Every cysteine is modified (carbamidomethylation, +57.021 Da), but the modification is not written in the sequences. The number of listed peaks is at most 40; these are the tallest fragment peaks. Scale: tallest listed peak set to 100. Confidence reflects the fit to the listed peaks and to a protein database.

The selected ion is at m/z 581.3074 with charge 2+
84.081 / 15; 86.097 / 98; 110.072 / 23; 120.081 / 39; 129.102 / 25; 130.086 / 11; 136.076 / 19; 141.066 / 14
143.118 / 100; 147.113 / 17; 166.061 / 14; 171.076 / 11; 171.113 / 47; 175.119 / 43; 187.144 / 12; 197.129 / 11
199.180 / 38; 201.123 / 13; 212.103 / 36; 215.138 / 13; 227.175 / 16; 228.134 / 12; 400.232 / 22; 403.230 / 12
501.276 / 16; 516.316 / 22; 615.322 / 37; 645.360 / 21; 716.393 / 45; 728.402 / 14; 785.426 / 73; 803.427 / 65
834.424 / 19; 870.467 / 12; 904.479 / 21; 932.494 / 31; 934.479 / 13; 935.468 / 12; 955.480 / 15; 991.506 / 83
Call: GISTSAELIDR (prob. 0.99)
PTMs: none | Calculated mass: 1160.6037 Da | Bonds covered: 8 of 10 | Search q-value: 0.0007 | From protein: MICOS complex subunit MIC60 (SMACR_01581, A0A8S9A589) | Species: Sordaria macrospora | Measured neutral mass: 1160.600 Da | Residues whose order the peaks leave open: G1-I2, I9-D10
Interpreted peaks:
84.081 / 15 <none>; 86.097 / 98 <imm. L/I>; 110.072 / 23 <none>; 120.081 / 39 <none>; 129.102 / 25 <none>; 130.086 / 11 <none>; 136.076 / 19 <none>; 141.066 / 14 <none>
143.118 / 100 <a2>; 147.113 / 17 <none>; 166.061 / 14 <none>; 171.076 / 11 <none>; 171.113 / 47 <b2>; 175.119 / 43 <y1>; 187.144 / 12 <none>; 197.129 / 11 <none>
199.180 / 38 <int. LI-CO>; 201.123 / 13 <int. IS>; 212.103 / 36 <none>; 215.138 / 13 <none>; 227.175 / 16 <int. LI>; 228.134 / 12 <none>; 400.232 / 22 <none>; 403.230 / 12 <y3>
501.276 / 16 <none>; 516.316 / 22 <y4>; 615.322 / 37 <none>; 645.360 / 21 <y5>; 716.393 / 45 <y6>; 728.402 / 14 <none>; 785.426 / 73 <none>; 803.427 / 65 <y7>
834.424 / 19 <none>; 870.467 / 12 <none>; 904.479 / 21 <y8>; 932.494 / 31 <none>; 934.479 / 13 <none>; 935.468 / 12 <none>; 955.480 / 15 <none>; 991.506 / 83 <y9>

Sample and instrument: Species of origin: Sordaria macrospora. Sample conditions: material: mycelium; medium: biomalt maize medium (BMM), liquid; time: 3 days growth; extract: anti-TagRFP-T pulldown, in-gel tryptic digest. Cleavage enzyme: trypsin. Spectra were acquired on Q Exactive HF. Processing: isotope clusters collapsed and converted to charge 1; other peaks left as measured.